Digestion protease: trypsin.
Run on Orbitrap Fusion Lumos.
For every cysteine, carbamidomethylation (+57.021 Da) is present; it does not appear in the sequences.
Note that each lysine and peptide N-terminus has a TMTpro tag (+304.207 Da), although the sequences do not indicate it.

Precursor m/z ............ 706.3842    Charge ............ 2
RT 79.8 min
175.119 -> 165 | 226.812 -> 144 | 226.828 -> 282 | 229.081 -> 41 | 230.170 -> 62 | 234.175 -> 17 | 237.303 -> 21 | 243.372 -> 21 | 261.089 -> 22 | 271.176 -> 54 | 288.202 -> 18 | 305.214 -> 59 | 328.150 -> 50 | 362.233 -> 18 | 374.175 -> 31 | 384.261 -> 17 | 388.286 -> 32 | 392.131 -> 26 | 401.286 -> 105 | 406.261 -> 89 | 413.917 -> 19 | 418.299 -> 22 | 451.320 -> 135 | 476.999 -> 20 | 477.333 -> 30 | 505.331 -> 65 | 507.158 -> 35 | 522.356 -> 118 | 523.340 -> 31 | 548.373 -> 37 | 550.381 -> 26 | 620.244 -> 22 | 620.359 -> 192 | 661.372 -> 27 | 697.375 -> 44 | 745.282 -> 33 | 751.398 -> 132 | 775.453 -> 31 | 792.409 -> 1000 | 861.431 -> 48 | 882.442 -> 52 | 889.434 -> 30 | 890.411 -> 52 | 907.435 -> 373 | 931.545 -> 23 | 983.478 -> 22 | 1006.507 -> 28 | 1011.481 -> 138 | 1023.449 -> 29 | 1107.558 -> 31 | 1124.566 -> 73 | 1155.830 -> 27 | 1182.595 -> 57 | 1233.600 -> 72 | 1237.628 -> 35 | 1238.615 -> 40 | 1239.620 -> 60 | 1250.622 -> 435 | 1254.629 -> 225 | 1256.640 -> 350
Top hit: TVN[Deamidated]MMELIR
Assignment confidence: 0.99
Mods: deamidation on N3
Elemental formula: C54[13C]7H107N13[15N]2O18S2
Calculated monoisotopic mass: 1410.7535 Da
Cleavages seen: 8 of 8
Observed mass: 1410.754 Da
Order not shown by the fragments: none
Fragment assignments: {"175.12": "y1", "261.09": "internal ME", "271.18": "y2-NH3", "288.20": "y2", "305.21": "intact tag", "374.18": "internal MEL", "384.26": "y3-NH3", "392.13": "internal MME", "401.29": "y3", "406.26": "b1", "477.33": "a2", "505.33": "b2", "507.16": "internal N[Deamidated]MME", "620.36": "b3", "661.37": "y5", "697.38": "prec-H2O^2+", "751.40": "b4", "792.41": "y6", "882.44": "b5", "889.43": "y7-H2O", "890.41": "y7-NH3", "907.44": "y7", "1006.51": "y8", "1011.48": "b6", "1124.57": "b7"}